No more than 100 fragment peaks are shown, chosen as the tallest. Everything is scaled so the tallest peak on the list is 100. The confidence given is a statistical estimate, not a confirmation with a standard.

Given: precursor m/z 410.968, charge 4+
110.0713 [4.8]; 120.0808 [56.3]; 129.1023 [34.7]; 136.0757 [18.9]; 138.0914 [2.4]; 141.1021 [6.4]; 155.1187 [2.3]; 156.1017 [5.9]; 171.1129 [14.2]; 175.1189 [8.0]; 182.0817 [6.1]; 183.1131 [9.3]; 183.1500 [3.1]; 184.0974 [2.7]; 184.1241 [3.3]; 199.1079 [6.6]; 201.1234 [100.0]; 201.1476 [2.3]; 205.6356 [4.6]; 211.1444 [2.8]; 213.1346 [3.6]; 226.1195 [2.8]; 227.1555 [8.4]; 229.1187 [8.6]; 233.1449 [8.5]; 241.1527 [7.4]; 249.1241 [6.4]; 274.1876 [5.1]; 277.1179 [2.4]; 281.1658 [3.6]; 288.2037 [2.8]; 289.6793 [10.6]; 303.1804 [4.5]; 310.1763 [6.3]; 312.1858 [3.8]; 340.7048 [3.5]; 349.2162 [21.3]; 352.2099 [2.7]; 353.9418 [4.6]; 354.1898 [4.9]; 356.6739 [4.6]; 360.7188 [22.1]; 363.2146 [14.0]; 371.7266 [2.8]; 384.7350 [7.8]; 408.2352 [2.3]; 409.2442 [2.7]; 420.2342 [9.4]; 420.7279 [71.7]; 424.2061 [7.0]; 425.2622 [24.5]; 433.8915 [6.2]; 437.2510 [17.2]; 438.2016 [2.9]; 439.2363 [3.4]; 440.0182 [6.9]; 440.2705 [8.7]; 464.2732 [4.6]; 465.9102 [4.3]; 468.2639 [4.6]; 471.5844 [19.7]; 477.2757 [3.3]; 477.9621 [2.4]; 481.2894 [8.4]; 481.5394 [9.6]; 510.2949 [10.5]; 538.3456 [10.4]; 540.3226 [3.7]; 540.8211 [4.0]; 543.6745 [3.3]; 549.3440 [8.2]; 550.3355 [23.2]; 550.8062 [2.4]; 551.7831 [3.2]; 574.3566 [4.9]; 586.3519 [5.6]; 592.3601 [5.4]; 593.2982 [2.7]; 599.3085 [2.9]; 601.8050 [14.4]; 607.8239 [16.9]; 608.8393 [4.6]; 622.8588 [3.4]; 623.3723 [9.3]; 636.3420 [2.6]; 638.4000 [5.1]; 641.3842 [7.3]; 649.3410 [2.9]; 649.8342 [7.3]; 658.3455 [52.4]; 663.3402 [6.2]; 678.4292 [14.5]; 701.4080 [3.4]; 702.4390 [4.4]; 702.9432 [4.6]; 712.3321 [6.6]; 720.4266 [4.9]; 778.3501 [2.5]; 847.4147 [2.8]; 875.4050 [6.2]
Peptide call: DLPTNRENYIHRI
Confidence: firm
Modified residues: none
Chemical formula: C71H113N23O22
Bond coverage: 9 of 12
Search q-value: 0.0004
Precursor neutral mass: 1639.843 Da
Stretches of unproven order: D1-L2, R6-E7, R12-I13
What each peak is:
  288.20 y(2)
  425.26 y(3)
  213.13 y(3)^2+
  538.35 y(4)
  701.41 y(5)
  408.24 y(6)^2+
  550.81 y(8)^2+
  607.82 y(9)^2+
  658.35 y(10)^2+
  439.24 y(10)^3+
  471.58 y(11)^3+
  353.94 y(11)^4+
  229.12 b(2)
  599.31 y(9)-NH3^2+
  649.34 y(10)-H2O^2+
  649.83 y(10)-NH3^2+
  201.12 a(2)
  110.07 imm H
  136.08 imm Y
  354.19 y(11)^4+ iso1

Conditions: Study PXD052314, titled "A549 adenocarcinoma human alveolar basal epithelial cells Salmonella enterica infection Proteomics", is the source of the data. The study's record names Escherichia coli and Homo sapiens. Experimental condition: strain: A549; material: cells. Was there a digestion step? No, the peptides were measured without protease treatment. These are HCD spectra acquired on Orbitrap Exploris 480.